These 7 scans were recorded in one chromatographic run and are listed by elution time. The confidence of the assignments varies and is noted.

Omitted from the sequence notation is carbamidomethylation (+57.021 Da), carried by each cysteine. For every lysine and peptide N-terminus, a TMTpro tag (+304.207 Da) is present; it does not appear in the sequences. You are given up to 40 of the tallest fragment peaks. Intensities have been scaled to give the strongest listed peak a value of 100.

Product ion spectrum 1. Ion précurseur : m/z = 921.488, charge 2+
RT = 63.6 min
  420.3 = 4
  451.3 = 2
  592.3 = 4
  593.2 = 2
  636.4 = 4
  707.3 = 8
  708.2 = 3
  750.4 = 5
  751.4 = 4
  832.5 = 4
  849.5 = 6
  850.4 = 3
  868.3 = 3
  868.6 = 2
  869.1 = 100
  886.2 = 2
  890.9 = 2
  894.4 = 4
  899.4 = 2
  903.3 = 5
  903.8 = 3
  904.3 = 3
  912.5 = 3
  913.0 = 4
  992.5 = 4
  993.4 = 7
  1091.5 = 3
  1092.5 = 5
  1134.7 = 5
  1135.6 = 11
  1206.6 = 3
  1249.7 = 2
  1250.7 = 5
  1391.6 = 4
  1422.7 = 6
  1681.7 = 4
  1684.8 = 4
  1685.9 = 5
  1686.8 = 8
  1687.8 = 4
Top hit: DGDDWVVNGQK as its M+1 isotope
Estimated confidence: 0.50
Close rivals: DGDDWVVN(deam)GQK (prob. 0.50)
The extra dalton could be deamidation or an isotope peak.
Fragment annotation, taking the likeliest candidate:
- 420.3: b1+
- 451.3: y1+
- 592.3: b3+
- 636.4: y3+
- 707.3: b4+
- 708.2: b4+ isotope
- 750.4: y4+
- 832.5: y5-NH3+
- 849.5: y5+
- 850.4: y5+ isotope
- 992.5: b6+
- 1091.5: b7+
- 1134.7: y7+
- 1249.7: y8+

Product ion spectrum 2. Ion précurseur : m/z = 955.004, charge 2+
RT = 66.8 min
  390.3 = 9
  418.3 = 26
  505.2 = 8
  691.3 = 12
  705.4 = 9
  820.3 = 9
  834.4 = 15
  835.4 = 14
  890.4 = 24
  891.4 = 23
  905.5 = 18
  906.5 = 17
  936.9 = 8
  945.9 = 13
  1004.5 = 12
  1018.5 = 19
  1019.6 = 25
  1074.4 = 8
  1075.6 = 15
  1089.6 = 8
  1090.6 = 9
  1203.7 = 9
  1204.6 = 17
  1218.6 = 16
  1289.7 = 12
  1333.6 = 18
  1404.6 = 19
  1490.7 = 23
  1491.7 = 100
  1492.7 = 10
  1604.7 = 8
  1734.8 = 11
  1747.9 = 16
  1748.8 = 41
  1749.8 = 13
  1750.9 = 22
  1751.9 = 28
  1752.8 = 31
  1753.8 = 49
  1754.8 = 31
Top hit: ISAEEAIAQ(deam)AGASTER
Estimated confidence: 0.90
Close rivals: none
Fragment annotation:
- 390.3: a1+
- 418.3: b1+
- 505.2: b2+
- 691.3: y7+
- 705.4: b4+
- 820.3: y8+
- 834.4: b5+
- 891.4: y9+
- 905.5: b6+
- 945.9: precursor-H2O++
- 1004.5: y10+
- 1018.5: b7+
- 1075.6: y11+
- 1089.6: b8+
- 1204.6: y12+
- 1218.6: b9+
- 1289.7: b10+
- 1333.6: y13+
- 1404.6: y14+
- 1491.7: y15+
- 1492.7: y15+ isotope
- 1734.8: b15+

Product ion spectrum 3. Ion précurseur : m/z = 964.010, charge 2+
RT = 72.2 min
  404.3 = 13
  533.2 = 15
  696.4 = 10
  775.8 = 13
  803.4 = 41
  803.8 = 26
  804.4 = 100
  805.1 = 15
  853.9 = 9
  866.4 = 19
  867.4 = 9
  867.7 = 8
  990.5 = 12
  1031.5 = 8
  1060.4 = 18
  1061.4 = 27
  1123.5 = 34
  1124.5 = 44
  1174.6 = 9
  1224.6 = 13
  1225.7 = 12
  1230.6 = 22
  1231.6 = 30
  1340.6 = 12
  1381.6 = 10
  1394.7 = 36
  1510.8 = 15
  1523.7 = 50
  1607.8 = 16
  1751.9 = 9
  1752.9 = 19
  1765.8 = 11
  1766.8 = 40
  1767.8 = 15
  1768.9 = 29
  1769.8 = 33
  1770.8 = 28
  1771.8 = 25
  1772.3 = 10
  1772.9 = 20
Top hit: VEYGIAADSAVELER as its M+1 isotope
Estimated confidence: 0.75
Close rivals: none
Fragment annotation:
- 404.3: b1+
- 533.2: b2+
- 696.4: b3+
- 803.4: y7+
- 866.4: b5+
- 867.4: b5+ isotope
- 990.5: b7-H2O+
- 1060.4: y10+
- 1123.5: b8+
- 1230.6: y12+
- 1751.9: b14+

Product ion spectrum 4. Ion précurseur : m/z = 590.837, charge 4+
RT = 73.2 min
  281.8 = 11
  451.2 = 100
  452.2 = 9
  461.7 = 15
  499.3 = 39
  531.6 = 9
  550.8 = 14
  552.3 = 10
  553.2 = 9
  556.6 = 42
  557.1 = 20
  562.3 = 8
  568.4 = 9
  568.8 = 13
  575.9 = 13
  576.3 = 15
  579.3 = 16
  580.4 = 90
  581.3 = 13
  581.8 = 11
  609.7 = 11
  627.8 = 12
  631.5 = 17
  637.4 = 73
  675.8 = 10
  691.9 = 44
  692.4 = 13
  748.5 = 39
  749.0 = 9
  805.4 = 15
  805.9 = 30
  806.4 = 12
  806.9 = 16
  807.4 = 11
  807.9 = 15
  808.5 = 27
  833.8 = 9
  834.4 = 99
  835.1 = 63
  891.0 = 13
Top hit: DKESWGAIN(deam)GLEK
Estimated confidence: 0.90
Close rivals: none
Fragment annotation:
- 451.2: y1+
- 452.2: y1+ isotope
- 562.3: y2-H2O+
- 580.4: y2+
- 581.3: y2+ isotope
- 627.8: b5++
- 691.9: b7++
- 748.5: b8++
- 805.9: b9++
- 834.4: b10++
- 891.0: b11++

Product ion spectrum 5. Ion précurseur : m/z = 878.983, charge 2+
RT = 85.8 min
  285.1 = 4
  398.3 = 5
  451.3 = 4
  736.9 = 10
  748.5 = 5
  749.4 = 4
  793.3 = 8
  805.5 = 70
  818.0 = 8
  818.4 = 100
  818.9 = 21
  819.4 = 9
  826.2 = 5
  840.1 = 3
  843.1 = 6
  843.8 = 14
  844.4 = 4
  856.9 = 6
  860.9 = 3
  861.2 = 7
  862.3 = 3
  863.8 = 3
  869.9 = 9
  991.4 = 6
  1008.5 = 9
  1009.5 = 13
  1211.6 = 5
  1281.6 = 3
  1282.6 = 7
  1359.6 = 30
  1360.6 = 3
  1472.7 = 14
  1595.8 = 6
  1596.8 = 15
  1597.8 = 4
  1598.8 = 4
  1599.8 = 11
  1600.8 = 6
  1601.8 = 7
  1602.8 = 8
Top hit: GLASDAAYIASVASR as its M+1 isotope
Estimated confidence: 0.55
Close rivals: none
Fragment annotation:
- 748.5: b5+
- 991.4: y10-NH3+
- 1008.5: y10+
- 1281.6: y13+

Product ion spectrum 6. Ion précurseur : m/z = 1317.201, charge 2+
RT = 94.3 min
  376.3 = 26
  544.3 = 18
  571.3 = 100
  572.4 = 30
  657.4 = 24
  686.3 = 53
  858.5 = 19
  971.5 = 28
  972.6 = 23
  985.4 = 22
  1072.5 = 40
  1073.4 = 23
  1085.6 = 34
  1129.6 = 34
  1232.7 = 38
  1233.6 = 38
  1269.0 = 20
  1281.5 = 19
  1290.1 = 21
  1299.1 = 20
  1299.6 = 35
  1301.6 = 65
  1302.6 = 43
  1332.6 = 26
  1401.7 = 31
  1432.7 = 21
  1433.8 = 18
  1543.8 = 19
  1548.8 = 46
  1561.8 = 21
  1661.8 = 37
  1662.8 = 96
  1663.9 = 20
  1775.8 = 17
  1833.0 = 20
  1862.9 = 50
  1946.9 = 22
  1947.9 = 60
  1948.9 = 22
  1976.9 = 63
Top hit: APALNSINFVTQ(deam)SALDDGLPER
Estimated confidence: 0.90
Close rivals: none
Fragment annotation:
- 376.3: b1+
- 544.3: b3+
- 571.3: y5+
- 572.4: y5+ isotope
- 657.4: b4+
- 686.3: y6+
- 858.5: b6+
- 971.5: b7+
- 985.4: y9+
- 1072.5: y10+
- 1073.4: y10+ isotope
- 1085.6: b8+
- 1129.6: y21++
- 1232.7: b9+
- 1302.6: y12+
- 1401.7: y13+
- 1432.7: b11+
- 1433.8: b11+ isotope
- 1543.8: b12-H2O+
- 1548.8: y14+
- 1561.8: b12+
- 1662.8: y15+
- 1663.9: y15+ isotope
- 1775.8: y16+
- 1833.0: b15+
- 1862.9: y17+
- 1947.9: b16+
- 1948.9: b16+ isotope
- 1976.9: y18+

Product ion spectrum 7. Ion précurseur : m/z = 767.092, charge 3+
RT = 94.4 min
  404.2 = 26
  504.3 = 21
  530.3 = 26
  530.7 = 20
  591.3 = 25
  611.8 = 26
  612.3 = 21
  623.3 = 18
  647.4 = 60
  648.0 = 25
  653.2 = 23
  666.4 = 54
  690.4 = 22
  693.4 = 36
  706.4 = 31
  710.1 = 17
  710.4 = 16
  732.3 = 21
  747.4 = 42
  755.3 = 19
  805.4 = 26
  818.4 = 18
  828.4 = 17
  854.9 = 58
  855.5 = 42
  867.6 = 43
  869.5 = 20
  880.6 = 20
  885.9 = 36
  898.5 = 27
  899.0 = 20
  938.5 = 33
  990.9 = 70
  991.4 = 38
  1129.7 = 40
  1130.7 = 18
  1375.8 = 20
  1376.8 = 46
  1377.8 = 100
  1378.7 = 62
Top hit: FLPVVQAYASTAGVSVETR
Estimated confidence: 0.90
Close rivals: none
Fragment annotation:
- 504.3: y4+
- 530.3: y11-H2O++ or b7++
- 591.3: y5+
- 611.8: y12-H2O++ or b8++
- 647.4: b9++
- 690.4: y6+
- 732.3: b11-H2O++
- 747.4: y7+
- 805.4: b13++
- 818.4: y8+
- 854.9: b14++
- 898.5: b15++

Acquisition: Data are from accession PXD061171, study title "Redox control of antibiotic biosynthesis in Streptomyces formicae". Taxonomy: Streptomyces formicae. The study examines how the formicamycin biosynthetic gene cluster in Streptomyces formicae is regulated by its pathway-specific regulators, including the redox-sensitive MarR-family repressor ForJ. Whole-cell proteomics compared wild type with a forJ deletion mutant grown on solid medium, using TMT16plex multiplexing with high-pH reversed-phase fractionation. Sample details: material: whole-cell biomass; medium: SFM agar; time: 5 days growth. Protease used: trypsin. The spectra come from Orbitrap Eclipse, and fragmentation was by CID. The fragment scans are low resolution (about ±0.5 m/z).